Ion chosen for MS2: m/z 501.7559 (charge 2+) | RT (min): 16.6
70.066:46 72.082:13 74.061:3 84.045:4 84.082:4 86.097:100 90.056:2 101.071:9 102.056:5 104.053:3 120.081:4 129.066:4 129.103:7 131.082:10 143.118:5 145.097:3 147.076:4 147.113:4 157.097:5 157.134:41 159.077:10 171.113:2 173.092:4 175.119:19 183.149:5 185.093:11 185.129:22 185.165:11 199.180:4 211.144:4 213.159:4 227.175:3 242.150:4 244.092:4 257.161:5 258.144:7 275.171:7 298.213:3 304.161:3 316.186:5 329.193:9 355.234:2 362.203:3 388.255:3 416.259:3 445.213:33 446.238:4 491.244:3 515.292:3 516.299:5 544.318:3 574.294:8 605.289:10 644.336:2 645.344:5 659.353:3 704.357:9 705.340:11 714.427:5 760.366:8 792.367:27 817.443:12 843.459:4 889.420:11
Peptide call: IPSMQEAAR
ID confidence: 99%
Other possibilities: none found
Mods: none
Elemental formula: C41H71N13O14S
Calculated monoisotopic mass: 1001.4964 Da
Precursor mass error: +0.8 ppm
Intensity explained: 51%
Backbone bonds with an ion: 6 of 8
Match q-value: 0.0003
Protein match: Transcription termination/antitermination protein NusA (nusA, Q1DAM8)
Species: Myxococcus xanthus
Order not shown by the fragments: E6-A8
Marked peaks: {"175.119": "y(1)", "446.238": "y(4)", "574.294": "y(5)", "705.340": "y(6)", "792.367": "y(7)", "889.420": "y(8)", "445.213": "y(8)^2", "211.144": "b(2)", "183.149": "a(2)", "157.097": "int. PS-CO", "185.093": "int. PS", "70.066": "imm. P", "84.045": "imm. E-H2O", "86.097": "imm. L/I", "101.071": "imm. Q", "102.056": "imm. E", "104.053": "imm. M"}
Probably co-isolated: AILVNENTK (2+), giving y(1) 147.113, b(2) 185.129, b(3) 298.213, y(3) 362.203, y(4) 491.244, y(5) 605.289, y(6) 704.357, y(7) 817.443

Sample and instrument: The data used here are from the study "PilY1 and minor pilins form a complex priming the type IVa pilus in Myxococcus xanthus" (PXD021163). Biological source: Myxococcus xanthus DK 1622. Experimental condition: strain: DK1622 derivative. Proteolysis was carried out with trypsin. Run on Q Exactive.